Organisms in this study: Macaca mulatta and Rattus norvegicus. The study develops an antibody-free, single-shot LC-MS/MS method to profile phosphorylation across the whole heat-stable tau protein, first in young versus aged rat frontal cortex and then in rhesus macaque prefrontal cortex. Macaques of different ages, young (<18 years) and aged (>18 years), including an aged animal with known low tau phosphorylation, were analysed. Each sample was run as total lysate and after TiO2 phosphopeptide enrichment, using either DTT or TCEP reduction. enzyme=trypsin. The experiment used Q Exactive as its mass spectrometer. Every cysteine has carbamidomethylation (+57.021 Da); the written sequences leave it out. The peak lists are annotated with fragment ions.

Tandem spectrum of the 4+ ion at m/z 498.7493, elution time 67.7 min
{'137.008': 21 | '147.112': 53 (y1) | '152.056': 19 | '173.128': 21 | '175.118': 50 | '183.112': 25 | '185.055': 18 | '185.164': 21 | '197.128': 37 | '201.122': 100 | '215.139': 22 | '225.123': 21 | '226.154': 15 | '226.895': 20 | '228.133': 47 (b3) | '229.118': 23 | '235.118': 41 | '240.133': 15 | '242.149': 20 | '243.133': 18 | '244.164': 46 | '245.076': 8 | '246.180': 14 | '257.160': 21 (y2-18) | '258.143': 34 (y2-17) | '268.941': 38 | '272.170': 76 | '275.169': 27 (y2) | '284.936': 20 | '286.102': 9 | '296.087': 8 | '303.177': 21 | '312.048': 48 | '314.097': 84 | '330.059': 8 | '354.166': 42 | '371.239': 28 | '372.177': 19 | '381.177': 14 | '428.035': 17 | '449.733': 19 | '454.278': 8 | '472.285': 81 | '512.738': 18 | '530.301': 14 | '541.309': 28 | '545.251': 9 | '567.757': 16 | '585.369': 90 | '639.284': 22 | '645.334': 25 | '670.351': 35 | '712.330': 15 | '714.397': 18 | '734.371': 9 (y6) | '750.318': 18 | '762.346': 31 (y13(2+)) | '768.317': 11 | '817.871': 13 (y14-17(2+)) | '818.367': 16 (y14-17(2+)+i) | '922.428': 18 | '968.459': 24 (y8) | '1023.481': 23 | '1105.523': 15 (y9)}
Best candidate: AGVIQTSTEHSFSKEDQK (fairly high)
Mods: none
Elemental formula: C84H134N24O32
Calculated mass: 1990.9596 Da
Mass error: +4.3 ppm
Intensity explained: 16%
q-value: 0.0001
Taxon: Rattus norvegicus
Precursor neutral mass: 1990.968 Da